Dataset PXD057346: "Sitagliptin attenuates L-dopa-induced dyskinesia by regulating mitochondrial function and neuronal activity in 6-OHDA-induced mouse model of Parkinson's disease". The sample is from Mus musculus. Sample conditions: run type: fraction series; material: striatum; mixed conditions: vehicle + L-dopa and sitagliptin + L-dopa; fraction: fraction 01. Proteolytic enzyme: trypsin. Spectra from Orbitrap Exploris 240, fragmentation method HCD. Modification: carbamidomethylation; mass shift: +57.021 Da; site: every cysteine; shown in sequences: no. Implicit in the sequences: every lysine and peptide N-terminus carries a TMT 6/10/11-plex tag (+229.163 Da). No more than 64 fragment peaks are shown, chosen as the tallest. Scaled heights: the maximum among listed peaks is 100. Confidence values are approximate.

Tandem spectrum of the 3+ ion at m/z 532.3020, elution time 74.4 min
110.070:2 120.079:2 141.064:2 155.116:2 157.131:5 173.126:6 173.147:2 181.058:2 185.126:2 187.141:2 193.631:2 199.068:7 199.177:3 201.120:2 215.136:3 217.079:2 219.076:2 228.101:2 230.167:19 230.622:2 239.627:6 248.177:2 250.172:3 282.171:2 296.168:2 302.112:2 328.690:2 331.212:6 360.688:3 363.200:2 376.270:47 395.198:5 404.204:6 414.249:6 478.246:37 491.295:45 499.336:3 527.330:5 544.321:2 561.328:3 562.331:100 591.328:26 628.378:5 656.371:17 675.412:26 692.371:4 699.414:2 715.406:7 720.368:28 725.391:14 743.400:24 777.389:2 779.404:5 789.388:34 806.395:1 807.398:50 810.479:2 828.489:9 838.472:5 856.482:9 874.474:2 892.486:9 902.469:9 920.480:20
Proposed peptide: TM[Oxidation]LESLIADK (prob. 0.99)
Mods: oxidation on M2
Chemical formula: C64[13C]8H125N13[15N]2O22S
Theoretical neutral mass: 1593.9053 Da
Precursor error: -13.3 ppm
Explained intensity: 82%
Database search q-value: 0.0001
Observed mass: 1593.884 Da
Labelled peaks: 562.331 y3+, 807.398 b5+, 376.270 y1+, 491.295 y2+, 478.246 b2+, 789.388 b5-H2O+, 720.368 b4+, 591.328 b3+, 675.412 y4+, 743.400 b5-CH4SO+, 920.480 b6+, 230.167 whole tag, 656.371 b4-CH4SO+, 856.482 b6-CH4SO+, 902.469 b6-H2O+, 892.486 a6+, 199.068 internal ES-H2O, 331.212 b1+, 173.126 internal SL-CO, 414.249 b2-CH4SO+, 527.330 b3-CH4SO+, 779.404 a5+, 157.131 internal IA-CO, 692.371 a4+, 217.079 internal ES, 544.321 y3-H2O+, 201.120 internal SL, 185.126 internal IA